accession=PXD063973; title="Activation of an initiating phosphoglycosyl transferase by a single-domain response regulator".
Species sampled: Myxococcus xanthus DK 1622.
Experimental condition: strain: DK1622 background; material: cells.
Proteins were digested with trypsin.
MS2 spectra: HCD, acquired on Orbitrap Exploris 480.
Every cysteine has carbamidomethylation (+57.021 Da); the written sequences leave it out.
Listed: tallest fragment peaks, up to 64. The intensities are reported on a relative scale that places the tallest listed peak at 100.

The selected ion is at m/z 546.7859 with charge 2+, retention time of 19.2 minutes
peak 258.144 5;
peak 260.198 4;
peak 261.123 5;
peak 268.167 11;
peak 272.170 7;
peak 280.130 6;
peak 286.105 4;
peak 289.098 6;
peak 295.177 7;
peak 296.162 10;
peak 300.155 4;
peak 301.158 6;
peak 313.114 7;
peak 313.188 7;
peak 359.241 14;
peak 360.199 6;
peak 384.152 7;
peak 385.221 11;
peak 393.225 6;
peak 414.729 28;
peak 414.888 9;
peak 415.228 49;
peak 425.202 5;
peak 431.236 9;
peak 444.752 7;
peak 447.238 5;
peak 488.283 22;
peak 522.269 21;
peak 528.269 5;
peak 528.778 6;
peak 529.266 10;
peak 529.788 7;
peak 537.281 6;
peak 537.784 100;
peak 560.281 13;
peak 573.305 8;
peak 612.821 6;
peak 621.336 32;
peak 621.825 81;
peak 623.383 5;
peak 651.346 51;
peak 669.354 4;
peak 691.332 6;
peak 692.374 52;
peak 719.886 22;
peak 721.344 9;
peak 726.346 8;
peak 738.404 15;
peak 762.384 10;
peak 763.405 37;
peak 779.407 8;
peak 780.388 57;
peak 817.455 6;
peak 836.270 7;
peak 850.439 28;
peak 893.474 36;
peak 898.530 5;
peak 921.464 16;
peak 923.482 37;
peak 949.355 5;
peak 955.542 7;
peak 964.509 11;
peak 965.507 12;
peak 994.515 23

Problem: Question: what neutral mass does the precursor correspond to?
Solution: The m/z less the proton mass (1.00728), all multiplied by 2, is 1091.557 Da.

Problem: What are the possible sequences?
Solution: QAIEYEIAR
Confidence: 99%

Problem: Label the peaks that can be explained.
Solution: 295.177 [b3-H2O] | 296.162 [b3-NH3] | 313.188 [b3] | 359.241 [y3] | 425.202 [b4-NH3] | 447.238 [y7²⁺] | 488.283 [y4] | 537.784 [precursor-H2O²⁺] | 651.346 [y5] | 762.384 [y6-H2O] | 780.388 [y6] | 893.474 [y7] | 964.509 [y8] | 965.507 [y8 isotope]

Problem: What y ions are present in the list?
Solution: y3, y4, y5, y6, y7 and y8.

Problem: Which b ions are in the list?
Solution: b3.